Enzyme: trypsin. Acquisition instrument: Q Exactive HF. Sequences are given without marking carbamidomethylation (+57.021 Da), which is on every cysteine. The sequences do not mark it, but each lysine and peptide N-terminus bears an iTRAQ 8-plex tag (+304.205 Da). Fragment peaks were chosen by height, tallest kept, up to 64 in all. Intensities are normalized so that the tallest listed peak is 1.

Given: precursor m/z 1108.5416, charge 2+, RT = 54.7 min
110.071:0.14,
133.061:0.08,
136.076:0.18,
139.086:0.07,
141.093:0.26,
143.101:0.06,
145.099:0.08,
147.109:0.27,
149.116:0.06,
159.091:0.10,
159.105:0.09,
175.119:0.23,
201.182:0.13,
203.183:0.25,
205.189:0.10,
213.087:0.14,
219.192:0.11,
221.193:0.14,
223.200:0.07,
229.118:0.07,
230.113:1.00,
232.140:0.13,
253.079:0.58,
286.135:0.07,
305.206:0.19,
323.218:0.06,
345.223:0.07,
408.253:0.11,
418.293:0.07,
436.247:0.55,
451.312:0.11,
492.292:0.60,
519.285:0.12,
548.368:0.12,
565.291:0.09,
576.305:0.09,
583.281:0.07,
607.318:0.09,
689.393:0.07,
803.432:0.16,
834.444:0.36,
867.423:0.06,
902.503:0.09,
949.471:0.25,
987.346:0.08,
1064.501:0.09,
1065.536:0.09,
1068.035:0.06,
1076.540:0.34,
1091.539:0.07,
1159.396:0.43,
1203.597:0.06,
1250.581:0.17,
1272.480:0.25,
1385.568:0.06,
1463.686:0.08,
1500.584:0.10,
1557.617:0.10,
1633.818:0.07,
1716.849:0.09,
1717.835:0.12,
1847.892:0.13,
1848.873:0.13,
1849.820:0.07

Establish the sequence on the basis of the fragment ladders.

Given a precursor m/z of 1108.5416 and a charge of 2+, the neutral mass equals 2215.069 Da.

From the C-terminus, the y series, with water plus one proton (19.018) as its origin:
y1 175.119: +156.101 = R
y2 232.140: +57.021 = G
y3 345.223: +113.083 = L/I
y4 492.292: +147.069 = F
y5 607.318: +115.026 = D
y7 834.444: +227.126 = tentatively A + R, or L/I + N, or Q + V, order unknown
y8 949.471: +115.027 = D
y9 1064.501: +115.030 = D
y10 1250.581: +186.080 = W
y12 1463.686: +213.105 = tentatively G + R, or N + V, order unknown
Gap between the last y ion and the whole peptide (MH+): 752.39 = a gap that this step does not resolve

b fragments, read from the N-terminus, starting with one proton (1.007):
b1 436.247: +435.240 = M with the terminal +304.21
b2 583.281: +147.034 = M(+15.99)

From b 583.281, y 1463.686 and the neutral mass: 170.12 = tentatively A + V, or G + L/I, order unknown

Partial sequence: MM[Oxidation]{170.12}{213.105}WDD{227.126}DFLGR. L is written for L/I.

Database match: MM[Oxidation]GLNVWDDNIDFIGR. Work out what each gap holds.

GL weighs 170.106, for the gap of 170.12.
NV weighs 213.111, for the gap of 213.105.
NI weighs 227.127, for the gap of 227.126.
The peptide's calculated mass is 2215.071 Da.

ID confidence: probable
Other candidates: M[Oxidation]MGLNVWDDNIDFIGR [unlikely]
Explained peaks (first sequence): 159.091 Imm-W | 175.119 y1 | 232.140 y2 | 345.223 y3 | 408.253 a1 | 436.247 b1 | 492.292 y4 | 519.285 b2-CH4SO | 583.281 b2 | 607.318 y5 | 689.393 b4-CH4SO | 803.432 b5-CH4SO | 834.444 y7 | 902.503 b6-CH4SO | 949.471 y8 | 1064.501 y9 | 1076.540 precursor-CH4SO++ | 1250.581 y10 | 1463.686 y12